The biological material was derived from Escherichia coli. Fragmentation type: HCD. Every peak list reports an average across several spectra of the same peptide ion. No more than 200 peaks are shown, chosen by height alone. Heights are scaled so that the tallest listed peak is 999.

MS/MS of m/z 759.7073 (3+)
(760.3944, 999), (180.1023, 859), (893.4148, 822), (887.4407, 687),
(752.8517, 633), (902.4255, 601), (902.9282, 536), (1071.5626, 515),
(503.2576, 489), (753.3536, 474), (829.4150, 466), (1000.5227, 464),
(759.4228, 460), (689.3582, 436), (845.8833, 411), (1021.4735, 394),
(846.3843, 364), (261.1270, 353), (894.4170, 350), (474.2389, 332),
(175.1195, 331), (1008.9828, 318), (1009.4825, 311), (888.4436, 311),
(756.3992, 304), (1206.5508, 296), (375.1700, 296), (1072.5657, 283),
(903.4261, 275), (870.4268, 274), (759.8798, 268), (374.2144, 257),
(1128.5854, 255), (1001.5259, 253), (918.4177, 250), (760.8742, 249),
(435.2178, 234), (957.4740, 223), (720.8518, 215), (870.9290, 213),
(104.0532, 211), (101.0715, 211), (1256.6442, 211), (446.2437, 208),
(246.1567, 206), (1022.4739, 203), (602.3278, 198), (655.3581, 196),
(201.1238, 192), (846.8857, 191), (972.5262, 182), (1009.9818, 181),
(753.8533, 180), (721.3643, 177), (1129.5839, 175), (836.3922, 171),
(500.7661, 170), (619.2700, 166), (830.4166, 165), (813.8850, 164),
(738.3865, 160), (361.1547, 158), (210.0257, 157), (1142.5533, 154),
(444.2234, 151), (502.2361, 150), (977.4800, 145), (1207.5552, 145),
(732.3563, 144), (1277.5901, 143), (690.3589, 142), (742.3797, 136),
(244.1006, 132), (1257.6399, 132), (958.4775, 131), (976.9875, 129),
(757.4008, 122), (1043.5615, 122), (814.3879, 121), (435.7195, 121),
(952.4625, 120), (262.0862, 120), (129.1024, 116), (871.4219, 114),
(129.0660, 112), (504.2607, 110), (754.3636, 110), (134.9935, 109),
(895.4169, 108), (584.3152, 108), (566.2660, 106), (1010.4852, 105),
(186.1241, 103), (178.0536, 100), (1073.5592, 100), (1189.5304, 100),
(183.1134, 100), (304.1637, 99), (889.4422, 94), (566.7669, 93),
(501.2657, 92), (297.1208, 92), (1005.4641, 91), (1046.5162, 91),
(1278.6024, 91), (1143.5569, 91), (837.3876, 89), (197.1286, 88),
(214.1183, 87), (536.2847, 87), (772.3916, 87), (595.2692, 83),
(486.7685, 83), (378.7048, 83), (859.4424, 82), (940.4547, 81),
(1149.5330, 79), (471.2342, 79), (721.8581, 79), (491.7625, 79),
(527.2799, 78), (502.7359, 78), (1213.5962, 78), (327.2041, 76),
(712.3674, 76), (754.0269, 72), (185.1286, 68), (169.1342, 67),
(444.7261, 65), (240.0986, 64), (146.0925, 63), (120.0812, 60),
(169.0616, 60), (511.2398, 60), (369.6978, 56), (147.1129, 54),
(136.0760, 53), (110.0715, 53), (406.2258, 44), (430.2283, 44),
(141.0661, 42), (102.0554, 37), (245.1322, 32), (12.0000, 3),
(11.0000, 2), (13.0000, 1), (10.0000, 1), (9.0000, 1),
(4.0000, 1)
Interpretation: GREQLATMLAGQQGM[+15.9949]SVEQAR, 0.99
Formula: C91H157N31O33S2
Theoretical neutral mass: 2276.1001 Da
Explained intensity: 56%
Fragment matches: {"893.4148": "y8", "887.4407": "b8", "752.8517": "y14-NH3++", "1071.5626": "b10", "503.2576": "y4", "753.3536": "y14-NH3++ isotope", "829.4150": "y8-CH4SO", "1000.5227": "b9", "689.3582": "y6", "1021.4735": "y9", "894.4170": "y8 isotope", "175.1195": "y1", "888.4436": "b8 isotope", "756.3992": "b7", "1206.5508": "y11", "1072.5657": "b10 isotope", "374.2144": "y3", "1128.5854": "b11", "1001.5259": "b9 isotope", "435.2178": "b8-H2O++", "957.4740": "y9-CH4SO", "104.0532": "immonium M", "101.0715": "immonium Q", "1256.6442": "b12", "246.1567": "y2", "1022.4739": "y9 isotope", "602.3278": "y5", "655.3581": "b6", "972.5262": "a9", "753.8533": "y14-NH3++ 2nd isotope", "721.3643": "b14++", "1129.5839": "b11 isotope", "836.3922": "y7", "500.7661": "b9++", "830.4166": "y8-CH4SO isotope", "738.3865": "b7-H2O", "1142.5533": "y11-CH4SO", "444.2234": "b8++", "502.2361": "y9-H2O++", "1207.5552": "y11 isotope", "1277.5901": "y12", "690.3589": "y6 isotope", "1257.6399": "b12 isotope", "958.4775": "y9-CH4SO isotope", "757.4008": "b7 isotope", "1043.5615": "a10", "435.7195": "b8-H2O++ isotope", "952.4625": "b18++", "129.0660": "AG internal", "504.2607": "y4 isotope", "754.3636": "parent-NH3+++ isotope", "895.4169": "y8 2nd isotope", "584.3152": "b5", "566.2660": "y10-H2O++", "1073.5592": "b10 2nd isotope", "1189.5304": "y11-NH3", "889.4422": "b8 2nd isotope", "566.7669": "y10-H2O++ isotope", "501.2657": "b9++ isotope", "1278.6024": "y12 isotope", "1143.5569": "y11-CH4SO isotope", "837.3876": "y7 isotope", "536.2847": "b10++", "772.3916": "y7-CH4SO", "595.2692": "y11-NH3++", "378.7048": "b7++", "859.4424": "a8", "1149.5330": "y10", "471.2342": "b4", "721.8581": "b14++ isotope", "491.7625": "b9-H2O++", "527.2799": "b10-H2O++", "502.7359": "y9-H2O++ isotope", "1213.5962": "y12-CH4SO", "754.0269": "parent-NH3+++", "185.1286": "LA internal", "444.7261": "b8++ isotope", "511.2398": "y9++", "369.6978": "b7-H2O++", "102.0554": "immonium E", "245.1322": "ML internal"}